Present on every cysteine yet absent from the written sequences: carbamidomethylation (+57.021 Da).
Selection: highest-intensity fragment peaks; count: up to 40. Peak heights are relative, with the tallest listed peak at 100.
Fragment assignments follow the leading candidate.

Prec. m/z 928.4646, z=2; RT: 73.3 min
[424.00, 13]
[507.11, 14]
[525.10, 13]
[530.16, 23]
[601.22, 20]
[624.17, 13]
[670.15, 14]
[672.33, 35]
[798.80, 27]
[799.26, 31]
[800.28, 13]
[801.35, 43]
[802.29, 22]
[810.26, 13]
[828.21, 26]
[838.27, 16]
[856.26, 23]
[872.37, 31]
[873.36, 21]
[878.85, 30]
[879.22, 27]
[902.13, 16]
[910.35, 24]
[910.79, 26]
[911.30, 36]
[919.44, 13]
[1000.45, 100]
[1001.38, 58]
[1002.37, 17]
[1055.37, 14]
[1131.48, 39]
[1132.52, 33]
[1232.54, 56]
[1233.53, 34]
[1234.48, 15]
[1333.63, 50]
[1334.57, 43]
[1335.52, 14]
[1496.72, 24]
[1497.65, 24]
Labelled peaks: [(530.16, "y5+"), (601.22, "y6+"), (624.17, "b5+"), (672.33, "y7+"), (801.35, "y8+"), (802.29, "y8+ M+1"), (828.21, "a7+"), (838.27, "b7-H2O+"), (856.26, "b7+"), (872.37, "y9+"), (873.36, "y9+ M+1"), (878.85, "y17++"), (910.35, "b8-NH3+"), (919.44, "p-H2O++"), (1000.45, "y11+"), (1001.38, "y11+ M+1"), (1055.37, "b10+"), (1131.48, "y12+"), (1132.52, "y12+ M+1"), (1232.54, "y13+"), (1233.53, "y13+ M+1"), (1333.63, "y14+"), (1334.57, "y14+ M+1"), (1496.72, "y15+"), (1497.65, "a15+")]
First choice: VPYYTTMAGAEAAAQAIK
Est. probability: 0.99
Other possibilities: -
Modifications: none; Chemical formula: C83H130N20O26S; Calculated mass: 1854.9186 Da; Precursor error: -2.1 ppm; Cleavages seen: 11 of 17; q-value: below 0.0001; Neutral mass: 1854.915 Da; Order taken from the database: P2-Y3, A8-G9, A14-K18

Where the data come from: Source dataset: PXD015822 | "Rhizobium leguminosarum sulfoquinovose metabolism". The sample is from Rhizobium cf. leguminosarum. Recorded for this sample: material: whole cell lysate; treatment: sulfoquinovose. Protein cleavage by trypsin. MS instrument: LTQ Orbitrap Elite | fragmentation: CID. Fragment m/z values are accurate only to about 0.5.